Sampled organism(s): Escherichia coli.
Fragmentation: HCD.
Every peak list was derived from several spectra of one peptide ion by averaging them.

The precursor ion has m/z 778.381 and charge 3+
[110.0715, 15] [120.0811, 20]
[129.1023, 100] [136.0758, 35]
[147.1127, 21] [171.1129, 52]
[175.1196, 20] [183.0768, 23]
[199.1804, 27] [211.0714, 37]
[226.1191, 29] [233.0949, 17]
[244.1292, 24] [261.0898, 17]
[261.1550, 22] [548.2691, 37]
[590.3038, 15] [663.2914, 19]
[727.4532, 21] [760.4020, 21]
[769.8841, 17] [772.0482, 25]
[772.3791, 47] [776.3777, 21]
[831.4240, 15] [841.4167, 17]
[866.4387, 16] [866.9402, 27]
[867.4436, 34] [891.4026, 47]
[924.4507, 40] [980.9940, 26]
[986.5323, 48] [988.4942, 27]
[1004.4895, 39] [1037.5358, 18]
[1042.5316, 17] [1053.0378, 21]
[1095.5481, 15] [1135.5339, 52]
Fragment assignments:
147.1127: y1
261.1550: y2
548.2691: y5
663.2914: y6
776.3777: y7
891.4026: y8
1004.4895: y9
1135.5339: y10
831.4240: y15^2
866.9402: y16^2
988.4942: y18^2
129.1023: y1-H2O
244.1292: y2-NH3
772.3791: prec-H2O^3
867.4436: y16^2 M+1
Peptide call: DAK[Carbamyl]DQAGIDKIMIDLDGTENK - good, 95%
Explained intensity: 47% | Bonds covered: 11 of 20 | Protein match: Enolase (eno, P0A6P9) | Protein positions: 83-103 | Organism: Escherichia coli | Residues whose order the peaks leave open: D1-K3, D4-Q5, G7-I11, G17-E19